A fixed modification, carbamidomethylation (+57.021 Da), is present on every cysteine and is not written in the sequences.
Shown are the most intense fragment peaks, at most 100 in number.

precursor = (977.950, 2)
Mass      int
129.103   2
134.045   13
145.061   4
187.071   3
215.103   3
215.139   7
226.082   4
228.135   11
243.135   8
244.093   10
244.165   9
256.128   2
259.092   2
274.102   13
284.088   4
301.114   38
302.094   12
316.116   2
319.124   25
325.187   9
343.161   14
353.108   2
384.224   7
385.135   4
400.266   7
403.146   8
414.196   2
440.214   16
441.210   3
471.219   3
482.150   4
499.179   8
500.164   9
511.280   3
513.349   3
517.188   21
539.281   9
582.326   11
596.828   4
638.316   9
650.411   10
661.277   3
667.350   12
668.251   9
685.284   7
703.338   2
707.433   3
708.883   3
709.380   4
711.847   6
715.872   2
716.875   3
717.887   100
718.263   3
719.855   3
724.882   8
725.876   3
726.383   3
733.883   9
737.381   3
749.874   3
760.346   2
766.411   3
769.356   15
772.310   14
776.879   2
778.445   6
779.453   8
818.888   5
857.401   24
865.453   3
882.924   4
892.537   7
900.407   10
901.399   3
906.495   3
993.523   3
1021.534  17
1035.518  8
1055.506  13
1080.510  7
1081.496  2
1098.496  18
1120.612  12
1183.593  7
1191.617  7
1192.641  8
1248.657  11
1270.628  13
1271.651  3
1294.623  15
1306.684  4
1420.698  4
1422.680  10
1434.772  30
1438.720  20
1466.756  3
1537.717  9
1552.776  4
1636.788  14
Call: SGEENPASKPTPVQDVQGD
Assignment confidence: very strong, 99%
Calculated monoisotopic mass: 1953.8916 Da | Backbone bonds with an ion: 15 of 18 | Residues the ladder does not order: S1-G2, P6-A7, P10-T11
Fragment matches: 134.045 = y1+, 319.124 = y3+, 661.277 = y6+, 760.346 = y7+, 857.401 = y8+, 1055.506 = y10+, 1183.593 = y11+, 1270.628 = y12+, 1438.720 = y14+, 719.855 = y14++, 1552.776 = y15+, 776.879 = y15++, 145.061 = b2+, 274.102 = b3+, 403.146 = b4+, 517.188 = b5+, 685.284 = b7+, 772.310 = b8+, 900.407 = b9+, 1098.496 = b11+, 1294.623 = b13+, 1422.680 = b14+, 711.847 = b14++, 1537.717 = b15+, 769.356 = b15++, 1636.788 = b16+, 818.888 = b16++, 882.924 = b17++, 301.114 = y3-H2O+, 302.094 = y3-NH3+, 1420.698 = y14-H2O+, 385.135 = b4-H2O+, 499.179 = b5-H2O+, 500.164 = b5-NH3+, 668.251 = b7-NH3+, 1080.510 = b11-H2O+, 1081.496 = b11-NH3+, 703.338 = b14-NH3++, 187.071 = internal-GE, 215.103 = internal-DV, 226.082 = internal-EN-H2O, 228.135 = internal-VQ, 244.093 = internal-EN, 256.128 = internal-PAS, 259.092 = internal-EE, 316.116 = internal-GEE, 325.187 = internal-PVQ, 343.161 = internal-VQD, 384.224 = internal-PASK, 440.214 = internal-PVQD, 471.219 = internal-QDVQ, 539.281 = internal-PVQDV, 582.326 = internal-PASKPT, 638.316 = internal-PTPVQD

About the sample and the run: Derived from Homo sapiens. Peptide fragmentation: HCD.